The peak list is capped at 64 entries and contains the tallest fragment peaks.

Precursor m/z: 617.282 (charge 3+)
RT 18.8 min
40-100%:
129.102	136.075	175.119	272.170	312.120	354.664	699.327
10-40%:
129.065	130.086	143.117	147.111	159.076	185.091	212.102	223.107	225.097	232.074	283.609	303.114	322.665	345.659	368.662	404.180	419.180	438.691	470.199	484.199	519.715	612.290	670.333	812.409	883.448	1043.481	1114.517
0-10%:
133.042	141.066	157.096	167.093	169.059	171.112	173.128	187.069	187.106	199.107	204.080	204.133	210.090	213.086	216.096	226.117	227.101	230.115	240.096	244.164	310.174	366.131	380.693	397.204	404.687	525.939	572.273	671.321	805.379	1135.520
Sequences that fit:
#1 HSGHM[Oxidation]GIAC[Carbamidomethyl]AISSQSYK [99%]
Elemental formula: C76H120N24O26S2
Calculated monoisotopic mass: 1848.8247 Da
Share of listed intensity explained: 55%
Backbone bonds with an ion: 13 of 16
Protein match: Aminotransferase (PHATRDRAFT_45701, B7FYK5)
Taxon: Phaeodactylum tricornutum
Order taken from the database: H1-S2, G3-H4, S13-Q14
Assignments:
ion	m/z
y1-18	129.102
b6^2	312.120
immonium Y	136.075
y6	699.327
y1	147.111
b7^2	368.662
y1-17	130.086
y7	812.409
y8	883.448
b8^2	404.180
y9	1043.481
b2	225.097
b6-18^2	303.114
b5^2	283.609
b4	419.180
y10	1114.517
y5	612.290
int. GI-28	143.117
int. AC[Carbamidomethyl]	232.074
b10^2	519.715
b9^2	484.199
int. AC[Carbamidomethyl]-28	204.080
int. SQ	216.096
immonium C(cam)	133.042
y2	310.174
y3	397.204
int. GI	171.112
b4^2	210.090
y3^2	199.107

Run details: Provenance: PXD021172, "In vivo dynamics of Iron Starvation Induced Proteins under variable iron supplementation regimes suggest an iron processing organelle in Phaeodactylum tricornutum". Origin (species): Phaeodactylum tricornutum. Recorded for this sample: material: cells. Cleaved with trypsin. The spectra were recorded on Q Exactive Plus.